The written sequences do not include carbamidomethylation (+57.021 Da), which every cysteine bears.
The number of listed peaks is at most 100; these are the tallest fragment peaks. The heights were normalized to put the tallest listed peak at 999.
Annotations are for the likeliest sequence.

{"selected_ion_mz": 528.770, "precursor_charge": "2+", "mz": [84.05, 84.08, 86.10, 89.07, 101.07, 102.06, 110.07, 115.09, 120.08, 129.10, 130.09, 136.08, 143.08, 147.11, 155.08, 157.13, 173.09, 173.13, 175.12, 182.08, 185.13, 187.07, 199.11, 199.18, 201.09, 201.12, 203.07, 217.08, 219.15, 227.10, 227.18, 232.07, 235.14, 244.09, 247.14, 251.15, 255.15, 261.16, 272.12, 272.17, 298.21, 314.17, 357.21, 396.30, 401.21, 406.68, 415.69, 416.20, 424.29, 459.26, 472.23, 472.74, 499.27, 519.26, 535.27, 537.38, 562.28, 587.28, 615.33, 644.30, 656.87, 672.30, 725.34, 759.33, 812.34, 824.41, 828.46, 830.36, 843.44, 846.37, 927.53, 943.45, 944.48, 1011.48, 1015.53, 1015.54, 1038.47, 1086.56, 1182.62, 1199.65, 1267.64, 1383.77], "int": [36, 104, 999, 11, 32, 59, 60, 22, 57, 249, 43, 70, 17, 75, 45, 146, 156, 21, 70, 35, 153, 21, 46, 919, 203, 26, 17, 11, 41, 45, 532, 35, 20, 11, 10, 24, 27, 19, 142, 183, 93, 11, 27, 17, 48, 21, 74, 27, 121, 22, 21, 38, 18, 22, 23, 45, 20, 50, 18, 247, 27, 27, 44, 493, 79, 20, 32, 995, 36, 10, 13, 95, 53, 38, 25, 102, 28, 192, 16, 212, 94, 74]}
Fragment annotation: {"175.12": "y1+ +R", "272.17": "y2+ +P", "401.21": "y3+ +E", "587.28": "y5+ +GE", "644.30": "y6+ +G", "759.33": "y7+ +N[Deamidated]", "830.36": "y8+ +A", "415.69": "y8++", "943.45": "y9+ +L", "472.23": "y9++", "227.18": "b2+ +IL", "298.21": "b3+ +A", "255.15": "y2-NH3+", "406.68": "y8-H2O++", "199.18": "a2+", "157.13": "int. LA-CO", "185.13": "int. LA", "187.07": "int. AN[Deamidated]", "199.11": "int. EP-CO", "227.10": "int. EP", "244.09": "int. AN[Deamidated]G", "84.05": "Imm-E-H2O", "86.10": "Imm-L/I", "102.06": "Imm-E"}
Plausible peptides:
#1 ILAN[Deamidated]GGEEPR, probability 0.99
PTMs: deamidation on N4
Elemental formula: C44H73N13O17
Share of listed intensity explained: 64%
Bonds covered: 8 of 9
Measured neutral mass: 1055.525 Da

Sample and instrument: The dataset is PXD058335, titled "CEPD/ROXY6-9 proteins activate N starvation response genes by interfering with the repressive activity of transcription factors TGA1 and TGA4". This sample is of Arabidopsis thaliana origin. For digestion, trypsin was used. Note that the instrument was Q Exactive HF. Note that fragments of known charge are reported as if singly charged.